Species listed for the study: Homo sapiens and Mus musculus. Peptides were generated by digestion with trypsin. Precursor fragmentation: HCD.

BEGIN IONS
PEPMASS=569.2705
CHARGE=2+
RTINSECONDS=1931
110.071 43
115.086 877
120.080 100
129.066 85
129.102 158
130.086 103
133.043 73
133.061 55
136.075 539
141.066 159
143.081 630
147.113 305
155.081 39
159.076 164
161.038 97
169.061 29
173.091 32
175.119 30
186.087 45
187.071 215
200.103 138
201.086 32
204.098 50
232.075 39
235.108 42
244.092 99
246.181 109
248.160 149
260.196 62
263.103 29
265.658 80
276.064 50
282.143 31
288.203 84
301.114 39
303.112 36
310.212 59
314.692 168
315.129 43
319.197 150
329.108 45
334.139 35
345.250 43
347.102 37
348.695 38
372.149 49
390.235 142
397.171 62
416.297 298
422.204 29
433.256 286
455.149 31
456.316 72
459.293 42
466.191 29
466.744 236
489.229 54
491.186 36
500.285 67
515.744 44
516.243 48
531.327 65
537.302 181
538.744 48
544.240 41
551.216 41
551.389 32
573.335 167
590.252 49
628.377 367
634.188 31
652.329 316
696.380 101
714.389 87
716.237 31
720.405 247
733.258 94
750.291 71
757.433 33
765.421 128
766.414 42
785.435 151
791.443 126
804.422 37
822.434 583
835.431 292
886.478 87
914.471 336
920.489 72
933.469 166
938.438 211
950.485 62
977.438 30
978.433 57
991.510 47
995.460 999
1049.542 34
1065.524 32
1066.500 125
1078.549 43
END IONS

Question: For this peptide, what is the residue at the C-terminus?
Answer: Lysine (K)

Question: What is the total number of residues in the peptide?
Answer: Residue count: 11.

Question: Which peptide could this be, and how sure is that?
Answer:
* AAGCDFNNVVK (99%)

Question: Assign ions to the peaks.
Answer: a2 = 115.09, F immonium = 120.08, y1-H2O = 129.10, y1-NH3 = 130.09, b2 = 143.08, y1 = 147.11, b3 = 200.10, internal-AGC = 232.08, y2 = 246.18, internal-GCD = 276.06, b4 = 303.11, y3 = 345.25, internal-AGCD = 347.10, y4 = 459.29, y9-H2O(2+) = 489.23, internal-DFNN = 491.19, y5 = 573.34, y6 = 720.41, y7 = 835.43, y8 = 938.44, y9-NH3 = 978.43, y9 = 995.46, y10 = 1066.50

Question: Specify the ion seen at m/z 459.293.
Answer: The ion observed at m/z 459.293 is y4. It represents the last 4 residues (NVVK), charge 1+.